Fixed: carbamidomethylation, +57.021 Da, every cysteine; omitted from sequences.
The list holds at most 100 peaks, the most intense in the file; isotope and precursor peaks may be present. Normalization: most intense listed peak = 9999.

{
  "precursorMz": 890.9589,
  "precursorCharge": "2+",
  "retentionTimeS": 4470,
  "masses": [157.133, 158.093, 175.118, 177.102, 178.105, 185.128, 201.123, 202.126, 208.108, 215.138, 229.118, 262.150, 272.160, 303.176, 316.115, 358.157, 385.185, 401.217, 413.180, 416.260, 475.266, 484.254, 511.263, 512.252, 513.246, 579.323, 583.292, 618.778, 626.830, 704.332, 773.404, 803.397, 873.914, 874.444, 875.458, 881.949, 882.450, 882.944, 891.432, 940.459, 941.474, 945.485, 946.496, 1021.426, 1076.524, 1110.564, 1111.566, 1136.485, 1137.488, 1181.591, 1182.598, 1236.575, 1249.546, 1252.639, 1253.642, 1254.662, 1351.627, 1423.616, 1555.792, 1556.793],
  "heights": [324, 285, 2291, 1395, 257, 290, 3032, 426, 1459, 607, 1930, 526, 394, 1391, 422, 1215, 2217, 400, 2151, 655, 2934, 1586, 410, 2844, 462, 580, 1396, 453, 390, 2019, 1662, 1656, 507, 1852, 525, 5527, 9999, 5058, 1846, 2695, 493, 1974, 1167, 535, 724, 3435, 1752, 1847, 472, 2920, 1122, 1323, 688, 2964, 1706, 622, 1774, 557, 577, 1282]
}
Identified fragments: y1 +R at 175.12, y4 +AQT at 475.27, y6 +ND at 704.33, y7 +V at 803.40, y8 +H at 940.46, y10 +GL at 1110.56, y11 +A at 1181.59, y12 +A at 1252.64, y12++ at 626.83, y15 +GFV at 1555.79, y1-NH3 at 158.09, b2-H2O at 208.11, b4-NH3 at 413.18, b5-H2O at 511.26, b5-NH3 at 512.25, b6-NH3 at 583.29, precursor-H2O++ at 881.95, precursor-NH3++ at 882.45, int(PGFV) at 401.22, precursor-NH3++ M+1 at 882.94, y10 M+1 at 1111.57, y11 M+1 at 1182.60, y12 M+1 at 1253.64
Rank 1: QPGFVAAGLHVNDAQTR, 0.99
Mods: none
Molecular formula: C77H121N25O24
Calculated mass: 1779.9016 Da
Error: +0.9 ppm
Bond coverage: 9 of 16
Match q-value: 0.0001
Looks chimeric with: DLEADCMATGHYIQR, charge 2, m/z 890.39; its peaks: b2 at 229.12, y2 at 303.18, y3 at 416.26, y4 at 579.32, y6 at 773.40, y8 at 945.49, y9 at 1076.52

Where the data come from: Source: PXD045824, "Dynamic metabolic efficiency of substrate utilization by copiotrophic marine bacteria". The study covers Alteromonas macleodii and Ruegeria pomeroyi DSS-3. Sample conditions: strain: DSS-3; material: cells; medium: acetate. Enzymatic digestion was performed using trypsin. Instrument: Orbitrap Fusion.